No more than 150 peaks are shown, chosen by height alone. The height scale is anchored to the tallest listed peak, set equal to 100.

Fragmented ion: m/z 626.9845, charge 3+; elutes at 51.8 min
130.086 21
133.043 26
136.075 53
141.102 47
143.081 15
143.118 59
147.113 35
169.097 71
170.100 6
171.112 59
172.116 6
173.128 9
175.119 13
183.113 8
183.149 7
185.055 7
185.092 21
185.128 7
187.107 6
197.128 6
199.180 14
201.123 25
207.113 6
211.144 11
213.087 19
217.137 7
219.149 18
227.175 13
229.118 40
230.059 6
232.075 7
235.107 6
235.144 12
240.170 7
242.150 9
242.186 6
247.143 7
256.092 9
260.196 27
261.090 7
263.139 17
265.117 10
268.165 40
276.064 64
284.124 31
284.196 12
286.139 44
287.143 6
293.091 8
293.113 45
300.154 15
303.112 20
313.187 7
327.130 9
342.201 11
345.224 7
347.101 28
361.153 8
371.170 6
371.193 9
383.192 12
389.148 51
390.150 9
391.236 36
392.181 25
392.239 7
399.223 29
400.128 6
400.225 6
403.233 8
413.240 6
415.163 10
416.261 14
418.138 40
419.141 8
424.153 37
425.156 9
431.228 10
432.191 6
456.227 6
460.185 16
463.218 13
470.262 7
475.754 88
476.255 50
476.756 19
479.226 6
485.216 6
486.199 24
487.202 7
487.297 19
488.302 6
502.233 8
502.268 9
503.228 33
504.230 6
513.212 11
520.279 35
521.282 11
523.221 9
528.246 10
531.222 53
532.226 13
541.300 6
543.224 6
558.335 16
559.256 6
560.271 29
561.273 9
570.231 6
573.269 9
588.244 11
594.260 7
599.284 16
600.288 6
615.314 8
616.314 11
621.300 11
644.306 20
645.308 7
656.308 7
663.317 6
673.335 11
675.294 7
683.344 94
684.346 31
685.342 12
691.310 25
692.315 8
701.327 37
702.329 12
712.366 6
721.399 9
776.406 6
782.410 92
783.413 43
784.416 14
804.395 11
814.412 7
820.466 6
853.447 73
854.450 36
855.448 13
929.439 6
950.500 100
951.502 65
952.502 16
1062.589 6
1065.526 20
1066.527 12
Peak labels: [(130.086, "y1-NH3"), (133.043, "imm C(cam)"), (136.075, "imm Y"), (143.081, "b2"), (147.113, "y1"), (242.186, "y2-H2O"), (260.196, "y2"), (268.165, "int PAV"), (284.124, "int DPA"), (284.196, "int LLG"), (286.139, "int GLD"), (287.143, "int GLD 13C"), (303.112, "b3"), (342.201, "int DLL"), (347.101, "int AC[+57.0215]D"), (383.192, "y6-NH3++"), (389.148, "int C[+57.0215]DL"), (390.150, "int C[+57.0215]DL 13C"), (391.236, "y3"), (392.181, "int VYE"), (392.239, "y3 13C"), (399.223, "int DLLG"), (400.128, "b4-H2O"), (400.225, "int DLLG 13C"), (418.138, "b4"), (419.141, "b4 13C"), (424.153, "int YEM"), (425.156, "int YEM 13C"), (431.228, "int PAVY"), (460.185, "int AC[+57.0215]DL"), (463.218, "int AVYE"), (475.754, "y8++"), (476.255, "y8++ 13C"), (476.756, "y8++ 13C2"), (502.233, "int C[+57.0215]DLL"), (502.268, "y4-H2O"), (503.228, "a5"), (504.230, "a5 13C"), (513.212, "b5-H2O"), (520.279, "y4"), (521.282, "y4 13C"), (523.221, "int VYEM"), (531.222, "b5"), (532.226, "b5 13C"), (560.271, "int PAVYE"), (561.273, "int PAVYE 13C"), (616.314, "a6"), (621.300, "precursor-NH3+++"), (644.306, "b6"), (645.308, "b6 13C"), (673.335, "a7"), (683.344, "y5"), (684.346, "y5 13C"), (691.310, "int PAVYEM"), (692.315, "int PAVYEM 13C"), (701.327, "b7"), (702.329, "b7 13C"), (782.410, "y6"), (783.413, "y6 13C"), (784.416, "y6 13C2"), (814.412, "b8"), (853.447, "y7"), (854.450, "y7 13C"), (855.448, "y7 13C2"), (929.439, "b9"), (950.500, "y8"), (951.502, "y8 13C"), (952.502, "y8 13C2"), (1065.526, "y9"), (1066.527, "y9 13C")]
Proposed sequence: AAC[+57.0215]DLLGLDPAVYEMLK
Conf.: 99%
PTMs: carbamidomethylation on C3
Formula: C83H135N19O26S2
Calculated monoisotopic mass: 1877.9267 Da
Intensity explained: 63%
Backbone bonds with an ion: 15 of 16
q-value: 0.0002
Taxon: Coprothermobacter proteolyticus
Measured neutral mass: 1877.932 Da
Order not shown by the fragments: none

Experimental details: The sample: organism: SEM1b microbial consortium (Ruminiclostridium thermocellum, Coprothermobacter proteolyticus, Methanothermobacter thermautotrophicus and others); material: cells from culture; medium: spruce cellulose medium; time: 18 h. The peptides come from proteins digested with trypsin. Instrument: Q Exactive, HCD.